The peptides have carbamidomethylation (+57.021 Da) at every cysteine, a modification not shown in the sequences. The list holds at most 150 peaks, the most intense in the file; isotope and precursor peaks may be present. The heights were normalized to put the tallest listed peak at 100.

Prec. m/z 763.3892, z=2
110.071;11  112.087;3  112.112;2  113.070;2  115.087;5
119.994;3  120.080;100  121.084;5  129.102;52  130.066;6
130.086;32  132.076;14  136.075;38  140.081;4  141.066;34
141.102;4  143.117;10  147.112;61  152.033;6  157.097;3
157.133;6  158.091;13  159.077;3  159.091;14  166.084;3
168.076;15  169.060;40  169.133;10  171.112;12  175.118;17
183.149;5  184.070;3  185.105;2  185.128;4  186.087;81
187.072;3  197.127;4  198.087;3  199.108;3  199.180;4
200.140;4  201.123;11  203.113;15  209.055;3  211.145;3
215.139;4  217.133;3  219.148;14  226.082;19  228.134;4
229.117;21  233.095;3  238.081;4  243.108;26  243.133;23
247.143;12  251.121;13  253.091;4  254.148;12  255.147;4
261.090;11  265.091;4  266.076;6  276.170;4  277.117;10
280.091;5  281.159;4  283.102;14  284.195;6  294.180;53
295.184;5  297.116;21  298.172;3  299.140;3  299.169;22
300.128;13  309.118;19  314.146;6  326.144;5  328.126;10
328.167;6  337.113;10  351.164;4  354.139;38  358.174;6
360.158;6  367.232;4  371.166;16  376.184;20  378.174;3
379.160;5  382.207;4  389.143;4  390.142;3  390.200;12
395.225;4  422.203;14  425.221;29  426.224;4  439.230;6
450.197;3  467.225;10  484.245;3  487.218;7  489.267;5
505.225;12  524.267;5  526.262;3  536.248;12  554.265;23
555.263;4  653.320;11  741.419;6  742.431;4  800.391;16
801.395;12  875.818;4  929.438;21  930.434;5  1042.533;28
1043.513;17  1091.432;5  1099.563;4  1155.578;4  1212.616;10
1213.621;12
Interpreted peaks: y1 +K (147.11); y2 +F (294.18); y3 +M (425.22); y4 +E (554.27); y5 +V (653.32); y6 +F (800.39); y7 +E (929.44); y8 +L (1042.53); y10 +GL (1212.62); b2 +AN (186.09); b3 +Q (314.15); b4 +G (371.17); b5 +L (484.25); y1-H2O (129.10); y1-NH3 (130.09); y2-H2O (276.17); y4-H2O (536.25); b2-H2O (168.08); b2-NH3 (169.06); b3-NH3 (297.12); b4-NH3 (354.14); b5-NH3 (467.23); a2 (158.09); GL-CO internal (143.12); GL internal (171.11); VE-CO internal (201.12); LE-CO internal (215.14); FV-CO internal (219.15); VE internal (229.12); EM-CO internal (233.10); NQ internal (243.11); LE internal (243.13); FV internal (247.14); EM internal (261.09); EF internal (277.12); GLL internal (284.20); QGL internal (299.17); NQG internal (300.13); EFV-H2O internal (358.17); VEM internal (360.16); EFV internal (376.18); LEF internal (390.20); LEFV internal (489.27); EFVE internal (505.23); immonium F (120.08); immonium F iso1 (121.08); y2 iso1 (295.18); y3 iso1 (426.22); y4 iso1 (555.26); y6 iso1 (801.40); y7 iso1 (930.43); y10 iso1 (1213.62)
Peptide: ANQGLLEFVEMFK
Confidence: 0.99
Formula: C70H108N16O20S; Theoretical neutral mass: 1524.7647 Da; Precursor error: -0.5 ppm; Explained intensity: 66%; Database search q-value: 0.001; Source protein: PrkA family serine protein kinase (LMG27198_35150, A0A9W6LTD3); Residues: 257-269; Precursor neutral mass: 1524.764 Da; Order not shown by the fragments: A1-N2

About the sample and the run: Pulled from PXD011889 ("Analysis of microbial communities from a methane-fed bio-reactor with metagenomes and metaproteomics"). The sample: organism: bioreactor microbial community (Methylocystis, Pseudoxanthomonas, Meiothermus); treatment: methane with selenate as electron acceptor. Proteins were subjected to digestion with trypsin. Spectra were acquired by HCD fragmentation; the instrument was Q Exactive Plus.